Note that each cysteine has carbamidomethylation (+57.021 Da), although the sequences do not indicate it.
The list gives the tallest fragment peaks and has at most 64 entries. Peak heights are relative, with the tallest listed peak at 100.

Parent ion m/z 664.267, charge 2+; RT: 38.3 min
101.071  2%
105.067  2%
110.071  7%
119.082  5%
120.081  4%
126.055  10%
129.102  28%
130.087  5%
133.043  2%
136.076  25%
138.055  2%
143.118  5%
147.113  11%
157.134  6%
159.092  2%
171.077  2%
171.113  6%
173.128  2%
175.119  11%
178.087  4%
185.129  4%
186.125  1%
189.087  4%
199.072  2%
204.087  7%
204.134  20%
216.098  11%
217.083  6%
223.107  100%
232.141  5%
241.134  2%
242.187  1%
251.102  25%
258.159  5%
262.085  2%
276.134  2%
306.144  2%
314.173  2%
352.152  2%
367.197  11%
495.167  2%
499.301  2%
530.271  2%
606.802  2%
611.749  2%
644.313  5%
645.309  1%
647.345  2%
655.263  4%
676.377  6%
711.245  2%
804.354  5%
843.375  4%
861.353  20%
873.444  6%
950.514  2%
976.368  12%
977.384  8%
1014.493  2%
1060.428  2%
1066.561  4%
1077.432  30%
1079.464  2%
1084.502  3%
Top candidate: SYTDGCNYYGK
Est. probability: 0.99
Modifications: only the fixed ones; Matched intensity: 65%; Bond coverage: 6 of 10; Stretches of unproven order: S1-Y2, G5-Y8
Explained peaks:
101.071  2% = unknown
105.067  2% = unknown
110.071  7% = unknown
119.082  5% = unknown
120.081  4% = unknown
126.055  10% = unknown
129.102  28% = y1-18
130.087  5% = y1-17
133.043  2% = imm C(cam)
136.076  25% = imm Y
138.055  2% = unknown
143.118  5% = unknown
147.113  11% = y1
157.134  6% = unknown
159.092  2% = unknown
171.077  2% = unknown
171.113  6% = unknown
173.128  2% = unknown
175.119  11% = unknown
178.087  4% = unknown
185.129  4% = unknown
186.125  1% = y2-18
189.087  4% = int(TD-28)
199.072  2% = int(TD-18)
204.087  7% = unknown
204.134  20% = y2
216.098  11% = unknown
217.083  6% = int(TD)
223.107  100% = a2
232.141  5% = unknown
241.134  2% = unknown
242.187  1% = unknown
251.102  25% = b2
258.159  5% = unknown
262.085  2% = unknown
276.134  2% = unknown
306.144  2% = unknown
314.173  2% = unknown
352.152  2% = b3
367.197  11% = y3
495.167  2% = int(GCNY)
499.301  2% = unknown
530.271  2% = unknown
606.802  2% = unknown
611.749  2% = y10-18(2+)
644.313  5% = unknown
645.309  1% = unknown
647.345  2% = unknown
655.263  4% = prec-18(2+)
676.377  6% = unknown
711.245  2% = unknown
804.354  5% = unknown
843.375  4% = unknown
861.353  20% = y7
873.444  6% = unknown
950.514  2% = unknown
976.368  12% = y8
977.384  8% = unknown
1014.493  2% = unknown
1060.428  2% = unknown
1066.561  4% = unknown
1077.432  30% = y9
1079.464  2% = unknown
1084.502  3% = unknown

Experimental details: Protein cleavage by trypsin.